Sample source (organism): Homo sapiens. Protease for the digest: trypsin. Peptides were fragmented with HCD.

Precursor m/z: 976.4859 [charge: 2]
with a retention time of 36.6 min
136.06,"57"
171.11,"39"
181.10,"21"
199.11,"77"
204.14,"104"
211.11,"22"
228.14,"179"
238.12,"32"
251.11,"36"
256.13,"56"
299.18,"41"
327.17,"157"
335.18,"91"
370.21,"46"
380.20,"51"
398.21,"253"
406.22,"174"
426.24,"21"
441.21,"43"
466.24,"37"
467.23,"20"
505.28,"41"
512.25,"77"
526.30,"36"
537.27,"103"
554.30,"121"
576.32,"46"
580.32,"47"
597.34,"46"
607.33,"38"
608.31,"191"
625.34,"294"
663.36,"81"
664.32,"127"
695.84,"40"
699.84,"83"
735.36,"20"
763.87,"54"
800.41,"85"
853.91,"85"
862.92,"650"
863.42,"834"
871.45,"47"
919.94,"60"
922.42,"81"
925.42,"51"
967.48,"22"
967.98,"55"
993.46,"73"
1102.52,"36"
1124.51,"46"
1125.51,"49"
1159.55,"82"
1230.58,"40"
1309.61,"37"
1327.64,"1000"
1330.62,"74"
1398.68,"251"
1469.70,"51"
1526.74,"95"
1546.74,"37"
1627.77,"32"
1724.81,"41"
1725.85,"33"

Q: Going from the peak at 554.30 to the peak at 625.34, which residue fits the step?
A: The spacing of 71.04 matches alanine (A), whose residue mass is 71.04.

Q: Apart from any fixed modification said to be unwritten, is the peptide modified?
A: Yes, carbamidomethylation on C11.

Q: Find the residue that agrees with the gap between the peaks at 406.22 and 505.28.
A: gap=99.06; residue=valine (V); residue mass=99.07

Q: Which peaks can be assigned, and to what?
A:
204.14  y2 +GK
335.18  y3 +M
406.22  y4 +A
505.28  y5 +V
576.32  y6 +A
663.36  y7 +S
800.41  y8 +H
871.45  y9 +A
1102.52  y11 +C(cam)A
1159.55  y12 +G
1230.58  y13 +A
1327.64  y14 +P
664.32  y14^2
1398.68  y15 +A
699.84  y15^2
1469.70  y16 +A
735.36  y16^2
1526.74  y17 +G
763.87  y17^2
1627.77  y18 +T
862.92  y19^2 +P
919.94  y20^2 +N
228.14  b2 +LN
426.24  b4 +PT
554.30  b6 +GA
625.34  b7 +A
1546.74  b17
1309.61  y14-H2O
853.91  y19-H2O^2
211.11  b2-NH3
466.24  b5-NH3
537.27  b6-NH3
607.33  b7-H2O
608.31  b7-NH3
993.46  b11-NH3
526.30  a6
597.34  a7
967.48  parent-H2O^2
967.98  parent-NH3^2
171.11  AV internal
181.10  PT-H2O internal
199.11  PT internal
238.12  PTG-H2O internal
256.13  PTG internal
327.17  PTGA internal
398.21  PTGAA internal
863.42  y19^2+i

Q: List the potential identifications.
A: LNPTGAAPAGC(cam)AAHSAVAMGK
How sure: secure